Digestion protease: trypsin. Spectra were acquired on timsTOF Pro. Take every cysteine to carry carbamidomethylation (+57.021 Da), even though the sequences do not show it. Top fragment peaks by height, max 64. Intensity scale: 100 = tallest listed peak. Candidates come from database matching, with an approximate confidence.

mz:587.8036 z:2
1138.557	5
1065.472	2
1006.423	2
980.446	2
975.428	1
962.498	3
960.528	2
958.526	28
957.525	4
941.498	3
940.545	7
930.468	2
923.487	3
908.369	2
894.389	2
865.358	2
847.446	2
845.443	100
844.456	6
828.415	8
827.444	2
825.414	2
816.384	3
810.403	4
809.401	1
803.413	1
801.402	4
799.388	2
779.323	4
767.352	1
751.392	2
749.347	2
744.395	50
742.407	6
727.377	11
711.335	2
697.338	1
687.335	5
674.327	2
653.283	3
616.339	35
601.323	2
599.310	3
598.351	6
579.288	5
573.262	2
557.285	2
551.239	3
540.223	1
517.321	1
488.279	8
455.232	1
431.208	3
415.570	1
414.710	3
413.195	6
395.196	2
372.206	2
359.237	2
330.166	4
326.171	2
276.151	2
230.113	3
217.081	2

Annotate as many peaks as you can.
217.08 -> b2, 230.11 -> int TQ, 330.17 -> b3, 359.24 -> y3, 413.20 -> b4-18, 414.71 -> y7-17^2+, 431.21 -> b4, 488.28 -> y4, 579.29 -> parent-17^2+, 599.31 -> y5-17, 616.34 -> y5, 687.34 -> b6, 727.38 -> y6-17, 744.40 -> y6, 827.44 -> y7-18, 828.42 -> y7-17, 845.44 -> y7, 941.50 -> y8-17, 958.53 -> y8

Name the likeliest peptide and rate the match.
SEITQQELAR
Confidence in the match: very strong, 99%
Lower-ranked matches: n/a

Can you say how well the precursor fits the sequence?
-5.4 ppm, based on a calculated m/z of 587.8068.

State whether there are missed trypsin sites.
No site was missed.

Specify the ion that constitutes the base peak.
Ion y7 is the peak at m/z 845.443: the last 7 residues (TQQELAR), charge 1+.

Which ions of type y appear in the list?
y3, y4, y5, y6, y7 and y8.